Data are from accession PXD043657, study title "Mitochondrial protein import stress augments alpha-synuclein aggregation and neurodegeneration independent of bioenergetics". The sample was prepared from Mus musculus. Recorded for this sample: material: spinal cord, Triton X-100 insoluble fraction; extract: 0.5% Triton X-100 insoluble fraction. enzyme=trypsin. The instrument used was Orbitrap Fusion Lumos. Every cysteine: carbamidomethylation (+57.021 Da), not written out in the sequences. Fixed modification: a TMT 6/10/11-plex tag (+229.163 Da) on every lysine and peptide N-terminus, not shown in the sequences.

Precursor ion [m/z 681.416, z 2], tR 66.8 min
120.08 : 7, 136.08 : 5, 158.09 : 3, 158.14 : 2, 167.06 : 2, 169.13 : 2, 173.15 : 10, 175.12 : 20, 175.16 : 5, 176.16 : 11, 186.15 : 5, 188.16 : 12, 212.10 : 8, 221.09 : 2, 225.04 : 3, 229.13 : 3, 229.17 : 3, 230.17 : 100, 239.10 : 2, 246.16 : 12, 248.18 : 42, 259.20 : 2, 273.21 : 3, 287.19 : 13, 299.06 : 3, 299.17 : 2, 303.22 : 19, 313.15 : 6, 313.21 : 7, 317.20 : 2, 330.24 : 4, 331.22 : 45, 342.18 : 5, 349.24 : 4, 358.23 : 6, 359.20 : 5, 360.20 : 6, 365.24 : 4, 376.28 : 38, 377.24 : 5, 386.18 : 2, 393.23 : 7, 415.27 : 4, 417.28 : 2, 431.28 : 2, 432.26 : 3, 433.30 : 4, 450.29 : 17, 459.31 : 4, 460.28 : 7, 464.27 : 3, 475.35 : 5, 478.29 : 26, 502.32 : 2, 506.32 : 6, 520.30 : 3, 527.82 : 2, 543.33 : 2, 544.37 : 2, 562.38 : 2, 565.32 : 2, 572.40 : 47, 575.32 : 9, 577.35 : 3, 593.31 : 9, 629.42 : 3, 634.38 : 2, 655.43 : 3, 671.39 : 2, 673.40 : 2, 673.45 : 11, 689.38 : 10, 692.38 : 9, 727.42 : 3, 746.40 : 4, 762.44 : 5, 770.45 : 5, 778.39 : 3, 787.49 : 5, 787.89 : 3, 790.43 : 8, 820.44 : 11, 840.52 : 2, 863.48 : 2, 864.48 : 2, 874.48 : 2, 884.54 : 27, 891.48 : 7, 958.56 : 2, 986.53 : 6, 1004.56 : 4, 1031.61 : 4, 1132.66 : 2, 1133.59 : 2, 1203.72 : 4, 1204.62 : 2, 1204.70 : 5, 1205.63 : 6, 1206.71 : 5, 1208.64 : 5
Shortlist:
1) TFPNTPVK (0.99)
Monoisotopic mass: 1360.8120 Da
Explained intensity: 49%
Cleavages seen: 7 of 7
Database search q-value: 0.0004
Specificity: one end was not made by the enzyme
Order not fixed by the main ion series: none
Fragment ions: 120.08 is imm F, 230.17 is tag ion, 303.22 is a1, 313.15 is int(PNT), 331.22 is b1, 376.28 is y1, 450.29 is a2, 460.28 is b2-H2O, 475.35 is y2, 478.29 is b2, 572.40 is y3, 655.43 is y4-H2O, 673.45 is y4, 689.38 is b4, 762.44 is a5, 787.49 is y5, 790.43 is b5, 884.54 is y6, 1031.61 is y7